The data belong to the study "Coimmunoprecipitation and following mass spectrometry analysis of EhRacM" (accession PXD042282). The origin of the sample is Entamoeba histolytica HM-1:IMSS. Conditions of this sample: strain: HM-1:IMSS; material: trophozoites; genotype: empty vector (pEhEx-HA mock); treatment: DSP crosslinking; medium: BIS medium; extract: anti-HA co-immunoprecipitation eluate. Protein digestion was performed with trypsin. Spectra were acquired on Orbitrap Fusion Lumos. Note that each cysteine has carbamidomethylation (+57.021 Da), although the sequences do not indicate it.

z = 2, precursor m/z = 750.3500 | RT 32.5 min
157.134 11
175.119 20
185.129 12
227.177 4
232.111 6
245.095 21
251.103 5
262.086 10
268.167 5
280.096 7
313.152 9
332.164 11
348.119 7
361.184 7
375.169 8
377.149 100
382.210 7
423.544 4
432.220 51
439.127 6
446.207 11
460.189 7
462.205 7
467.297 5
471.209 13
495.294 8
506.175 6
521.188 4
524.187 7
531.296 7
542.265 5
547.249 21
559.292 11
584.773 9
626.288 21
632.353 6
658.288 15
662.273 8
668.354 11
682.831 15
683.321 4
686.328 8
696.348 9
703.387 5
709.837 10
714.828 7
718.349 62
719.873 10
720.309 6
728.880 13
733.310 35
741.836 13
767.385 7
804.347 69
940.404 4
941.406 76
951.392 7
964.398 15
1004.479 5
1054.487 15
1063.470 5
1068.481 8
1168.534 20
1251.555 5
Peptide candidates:
* ALM[Oxidation]NLHAADDAGER | 99%
Matched intensity: 69%
Bonds covered: 12 of 13
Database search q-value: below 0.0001
Source protein: V-type proton ATPase subunit (EHI_106350, C4M399)
Peak annotations: 941.406 (y9); 804.347 (y8); 718.349 (p-CH4SO++); 432.220 (y4); 733.310 (y7); 626.288 (y12-CH4SO++); 547.249 (y5); 1168.534 (y11); 175.119 (y1); 682.831 (y13-CH4SO++); 658.288 (y12++); 1054.487 (y10); 471.209 (y9++); 741.836 (p-NH3++); 185.129 (b2); 446.207 (b4); 157.134 (a2); 559.292 (b5); 332.164 (b3); 668.354 (a6); 262.086 (int(M[Oxidation]N)); 696.348 (b6); 584.773 (y11++); 1068.481 (b10); 662.273 (y6); 375.169 (int(LM[Oxidation]N)); 495.294 (b5-CH4SO); 531.296 (a5); 714.828 (y13++); 462.205 (y9-H2O++); 361.184 (y3); 382.210 (b4-CH4SO); 767.385 (b7); 632.353 (b6-CH4SO); 703.387 (b7-CH4SO); 1004.479 (b10-CH4SO); 542.265 (b5-NH3); 268.167 (b3-CH4SO)